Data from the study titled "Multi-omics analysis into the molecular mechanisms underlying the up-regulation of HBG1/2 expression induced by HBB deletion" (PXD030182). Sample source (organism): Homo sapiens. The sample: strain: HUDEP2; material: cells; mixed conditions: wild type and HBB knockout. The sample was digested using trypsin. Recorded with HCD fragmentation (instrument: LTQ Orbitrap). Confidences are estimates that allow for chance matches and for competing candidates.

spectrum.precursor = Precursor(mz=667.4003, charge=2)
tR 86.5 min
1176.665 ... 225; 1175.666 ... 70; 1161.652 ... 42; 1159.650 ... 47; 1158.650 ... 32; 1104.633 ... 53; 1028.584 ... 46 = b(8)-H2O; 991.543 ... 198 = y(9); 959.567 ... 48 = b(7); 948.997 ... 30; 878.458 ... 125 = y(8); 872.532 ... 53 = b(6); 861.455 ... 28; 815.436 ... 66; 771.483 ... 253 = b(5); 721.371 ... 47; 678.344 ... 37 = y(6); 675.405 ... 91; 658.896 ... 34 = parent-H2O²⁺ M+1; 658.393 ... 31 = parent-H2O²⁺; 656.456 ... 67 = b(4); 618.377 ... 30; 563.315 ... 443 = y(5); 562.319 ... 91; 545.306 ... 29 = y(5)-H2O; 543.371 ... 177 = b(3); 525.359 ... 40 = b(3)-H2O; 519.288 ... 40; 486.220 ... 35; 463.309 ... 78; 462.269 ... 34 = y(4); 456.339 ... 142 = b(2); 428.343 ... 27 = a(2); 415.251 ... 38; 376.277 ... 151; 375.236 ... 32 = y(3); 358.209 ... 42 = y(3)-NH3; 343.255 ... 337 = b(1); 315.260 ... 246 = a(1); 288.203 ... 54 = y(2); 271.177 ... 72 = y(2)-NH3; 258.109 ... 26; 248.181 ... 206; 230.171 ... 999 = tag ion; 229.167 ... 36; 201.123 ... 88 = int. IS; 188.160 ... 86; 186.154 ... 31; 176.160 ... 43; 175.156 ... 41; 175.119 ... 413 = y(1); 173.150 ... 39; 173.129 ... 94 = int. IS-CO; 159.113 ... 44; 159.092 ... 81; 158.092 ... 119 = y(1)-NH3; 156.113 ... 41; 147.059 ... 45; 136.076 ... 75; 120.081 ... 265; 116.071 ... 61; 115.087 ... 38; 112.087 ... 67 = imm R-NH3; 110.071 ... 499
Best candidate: [TMT6plex]-IISIDTSSLR
Est. probability: 0.99
Elemental formula: C55[13C]4H105N14[15N]O19
Calculated mass: 1332.7816 Da
Intensity explained: 60%
Source protein: Nuclear receptor coactivator 1 (NCOA1, Q15788)
Neutral mass: 1332.786 Da